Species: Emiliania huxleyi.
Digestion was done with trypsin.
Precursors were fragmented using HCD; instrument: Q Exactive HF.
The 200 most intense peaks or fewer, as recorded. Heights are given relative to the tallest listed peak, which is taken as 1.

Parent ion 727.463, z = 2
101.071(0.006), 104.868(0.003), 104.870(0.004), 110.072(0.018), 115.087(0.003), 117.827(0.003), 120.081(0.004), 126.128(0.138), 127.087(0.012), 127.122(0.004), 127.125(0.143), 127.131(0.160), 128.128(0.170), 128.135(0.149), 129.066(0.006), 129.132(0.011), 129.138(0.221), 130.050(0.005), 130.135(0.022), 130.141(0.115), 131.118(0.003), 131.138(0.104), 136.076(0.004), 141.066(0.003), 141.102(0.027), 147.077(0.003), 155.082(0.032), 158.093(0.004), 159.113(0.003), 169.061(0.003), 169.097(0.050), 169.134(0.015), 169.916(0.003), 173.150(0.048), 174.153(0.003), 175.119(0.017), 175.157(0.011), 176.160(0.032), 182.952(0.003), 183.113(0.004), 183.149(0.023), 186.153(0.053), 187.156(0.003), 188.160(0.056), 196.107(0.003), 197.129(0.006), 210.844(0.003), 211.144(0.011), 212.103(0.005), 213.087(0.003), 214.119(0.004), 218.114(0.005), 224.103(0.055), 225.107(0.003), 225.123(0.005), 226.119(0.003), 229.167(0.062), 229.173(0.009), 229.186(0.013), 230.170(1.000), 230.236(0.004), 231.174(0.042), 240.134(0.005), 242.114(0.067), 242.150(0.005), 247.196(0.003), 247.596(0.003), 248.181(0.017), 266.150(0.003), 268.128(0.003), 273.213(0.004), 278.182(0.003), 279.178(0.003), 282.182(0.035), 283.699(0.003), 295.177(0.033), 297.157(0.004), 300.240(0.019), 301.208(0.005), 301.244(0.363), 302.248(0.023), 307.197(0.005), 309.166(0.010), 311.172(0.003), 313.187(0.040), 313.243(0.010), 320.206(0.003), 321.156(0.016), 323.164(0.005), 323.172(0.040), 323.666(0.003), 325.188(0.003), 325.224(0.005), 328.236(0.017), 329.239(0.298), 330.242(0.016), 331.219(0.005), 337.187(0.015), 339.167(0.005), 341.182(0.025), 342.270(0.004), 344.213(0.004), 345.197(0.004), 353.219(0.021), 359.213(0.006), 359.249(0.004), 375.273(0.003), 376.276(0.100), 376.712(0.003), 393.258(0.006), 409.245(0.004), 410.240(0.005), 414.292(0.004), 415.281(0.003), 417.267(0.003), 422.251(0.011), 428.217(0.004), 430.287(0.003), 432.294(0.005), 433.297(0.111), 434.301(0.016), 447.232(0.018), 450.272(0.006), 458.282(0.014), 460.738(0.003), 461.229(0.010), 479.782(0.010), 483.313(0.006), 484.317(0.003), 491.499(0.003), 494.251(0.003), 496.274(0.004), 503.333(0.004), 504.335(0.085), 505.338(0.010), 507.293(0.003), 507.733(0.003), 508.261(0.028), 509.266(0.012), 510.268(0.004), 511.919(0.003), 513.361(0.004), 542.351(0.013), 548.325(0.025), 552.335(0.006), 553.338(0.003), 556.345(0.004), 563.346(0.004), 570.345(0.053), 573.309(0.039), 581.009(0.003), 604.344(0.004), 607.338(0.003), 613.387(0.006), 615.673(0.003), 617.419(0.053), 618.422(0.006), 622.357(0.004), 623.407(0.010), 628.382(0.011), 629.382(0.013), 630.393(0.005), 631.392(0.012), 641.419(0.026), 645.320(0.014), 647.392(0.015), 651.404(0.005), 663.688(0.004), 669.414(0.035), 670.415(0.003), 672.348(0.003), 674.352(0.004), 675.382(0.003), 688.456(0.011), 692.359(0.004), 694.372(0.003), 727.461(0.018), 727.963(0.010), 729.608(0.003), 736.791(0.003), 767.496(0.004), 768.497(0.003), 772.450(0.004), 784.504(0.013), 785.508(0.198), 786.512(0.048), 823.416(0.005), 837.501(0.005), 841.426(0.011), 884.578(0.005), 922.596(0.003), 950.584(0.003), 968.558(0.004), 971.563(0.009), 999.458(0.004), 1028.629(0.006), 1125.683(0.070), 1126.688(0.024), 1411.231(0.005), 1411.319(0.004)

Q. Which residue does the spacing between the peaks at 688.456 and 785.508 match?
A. Measured gap 97.052 versus residue mass 97.053: a match to proline (P).

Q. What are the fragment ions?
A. tag reporter at 126.128, tag reporter at 127.122, tag reporter at 127.125, tag reporter at 127.131, tag reporter at 128.128, tag reporter at 128.135, tag reporter at 129.132, tag reporter at 129.138, tag reporter at 130.135, tag reporter at 130.141, tag reporter at 131.138, int(PGS-H2O) at 224.103, int(PGS-H2O) isotope at 225.107, intact tag at 230.170, intact tag isotope at 231.174, int(PGS) at 242.114, int(LAG) at 242.150, int(PAL) at 282.182, a1 at 301.244, a1 isotope at 302.248, int(ALAG) at 313.187, b1 at 329.239, b1 isotope at 330.242, int(PGSV) at 341.182, int(PALA) at 353.219, y1-NH3 at 359.249, y1 at 376.276, y6++ at 393.258, int(PALAG) at 410.240, y2 at 433.297, y2 isotope at 434.301, b3 at 483.313, b3 isotope at 484.317, y3 at 504.335, y3 isotope at 505.338, a4 at 542.351, b4-H2O at 552.335, b4-H2O isotope at 553.338, y10++ at 563.346, b4 at 570.345, y4 at 617.419, y4 isotope at 618.422, a5 at 641.419, b5-H2O at 651.404, b5 at 669.414, b5 isotope at 670.415, y5 at 688.456, precursor++ at 727.461, precursor++ isotope at 727.963, y6 at 785.508, y6 isotope at 786.512, b7 at 837.501, y7 at 884.578, a8 at 922.596, b8 at 950.584, y9 at 1028.629, y10 at 1125.683, y10 isotope at 1126.688

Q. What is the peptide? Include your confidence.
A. [TMT6plex]-VPGSVPALAGK[TMT6plex] (prob. 0.99)

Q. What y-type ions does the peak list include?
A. y1, y2, y3, y4, y5, y6, y7, y9 and y10.